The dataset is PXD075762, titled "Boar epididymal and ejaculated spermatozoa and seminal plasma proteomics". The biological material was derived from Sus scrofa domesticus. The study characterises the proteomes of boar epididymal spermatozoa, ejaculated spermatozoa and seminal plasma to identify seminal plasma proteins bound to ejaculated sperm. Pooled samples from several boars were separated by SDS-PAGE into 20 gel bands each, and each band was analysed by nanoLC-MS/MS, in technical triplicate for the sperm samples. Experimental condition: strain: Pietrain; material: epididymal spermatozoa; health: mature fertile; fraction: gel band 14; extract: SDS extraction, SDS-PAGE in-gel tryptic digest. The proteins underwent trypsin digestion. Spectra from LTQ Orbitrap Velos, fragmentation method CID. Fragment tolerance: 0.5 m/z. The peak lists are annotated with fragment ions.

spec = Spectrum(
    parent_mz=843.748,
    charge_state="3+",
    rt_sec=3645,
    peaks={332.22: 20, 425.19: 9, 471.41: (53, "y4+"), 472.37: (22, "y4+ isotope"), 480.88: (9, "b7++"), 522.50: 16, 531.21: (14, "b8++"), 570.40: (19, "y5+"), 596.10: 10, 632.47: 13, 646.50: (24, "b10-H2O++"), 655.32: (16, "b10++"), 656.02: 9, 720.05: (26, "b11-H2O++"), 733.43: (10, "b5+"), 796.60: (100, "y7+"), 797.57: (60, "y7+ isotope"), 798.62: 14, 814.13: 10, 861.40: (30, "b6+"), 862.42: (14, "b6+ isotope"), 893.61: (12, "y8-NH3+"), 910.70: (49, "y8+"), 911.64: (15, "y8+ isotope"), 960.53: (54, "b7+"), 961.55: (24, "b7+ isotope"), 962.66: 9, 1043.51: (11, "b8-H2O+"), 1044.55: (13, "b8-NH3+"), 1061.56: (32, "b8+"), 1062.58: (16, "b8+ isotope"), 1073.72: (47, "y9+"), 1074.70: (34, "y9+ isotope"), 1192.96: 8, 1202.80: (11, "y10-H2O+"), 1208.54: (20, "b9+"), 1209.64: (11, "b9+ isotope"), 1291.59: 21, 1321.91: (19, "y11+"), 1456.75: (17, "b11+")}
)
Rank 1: (+42.01)-M(+15.99)EREEQVTFTFYNPEVPKVK
How sure: 0.99
Chemical formula: C114H173N27O36S; Calculated monoisotopic mass: 2528.2257 Da; Share of listed intensity explained: 85%